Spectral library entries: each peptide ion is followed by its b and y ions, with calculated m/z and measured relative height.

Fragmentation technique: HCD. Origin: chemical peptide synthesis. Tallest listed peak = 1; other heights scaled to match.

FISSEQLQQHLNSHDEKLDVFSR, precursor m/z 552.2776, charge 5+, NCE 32
175.119	0.14 (y1)
261.160	0.62 (b2)
262.151	0.13 (y2)
348.192	0.07 (b3)
409.219	0.42 (y3)
432.751	0.14 (y7++)
497.272	0.34 (y8++)
508.288	0.77 (y4)
520.599	0.03 (y13+++)
554.785	0.21 (y9++)
564.266	0.05 (b5)
566.285	0.34 (y14+++)
608.971	0.07 (y15+++)
623.315	0.97 (y5)
651.657	0.15 (y16+++)
666.831	0.25 (y11++)
689.352	1.00 (y17+++)
692.325	0.06 (b6)
723.852	0.45 (y12++)
732.038	0.35 (y18+++)
736.399	0.80 (y6)
775.052	0.49 (y19+++)
780.394	0.67 (y13++)
804.063	0.26 (y20+++)
805.409	0.04 (b7)
833.074	0.19 (y21+++)
848.924	0.63 (y14++)
864.494	0.25 (y7)
912.953	0.25 (y15++)
976.982	0.12 (y16++)
993.536	0.30 (y8)
1033.524	0.20 (y17++)
1108.563	0.23 (y9)
1245.622	0.03 (y10)
1446.697	0.05 (y12)

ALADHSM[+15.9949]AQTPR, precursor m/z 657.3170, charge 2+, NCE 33
185.128	0.65 (b2)
256.166	0.21 (b3)
272.172	0.60 (y2)
371.193	0.19 (b4)
373.219	0.26 (y3)
472.224	1.00 (y8++)
501.278	0.20 (y4)
508.251	0.48 (b5)
529.738	0.52 (y9++)
565.256	0.90 (y10++)
572.315	0.38 (y5)
719.350	0.27 (y6)
806.383	0.78 (y7)
943.441	0.22 (y8)

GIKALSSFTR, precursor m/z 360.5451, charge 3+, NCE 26
138.587	0.01 (y2++)
171.113	0.13 (b2)
175.119	0.21 (y1)
212.121	0.13 (y3++)
255.637	0.08 (y4++)
276.167	0.95 (y2)
285.684	0.02 (b6++)
299.153	0.03 (y5++)
299.208	0.06 (b3)
355.695	0.01 (y6++)
370.245	0.41 (b4)
391.214	0.03 (y7++)
423.235	1.00 (y3)
455.261	0.29 (y8++)
483.329	0.27 (b5)
510.267	0.74 (y4)
570.361	0.08 (b6)
597.299	0.27 (y5)
657.393	0.04 (b7)
710.383	0.06 (y6)
781.420	0.08 (y7)

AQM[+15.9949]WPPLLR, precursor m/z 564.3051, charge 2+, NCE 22
175.119	0.06 (y1)
200.103	0.33 (b2)
288.203	0.06 (y2)
298.200	0.01 (y5++)
347.138	0.41 (b3)
401.287	0.01 (y3)
464.757	0.48 (y7++)
498.340	0.10 (y4)
528.787	0.06 (y8++)
533.218	0.28 (b4)
595.393	1.00 (y5)
630.270	0.05 (b5)
781.472	0.45 (y6)
840.407	0.04 (b7)
928.507	0.43 (y7)
953.491	0.04 (b8)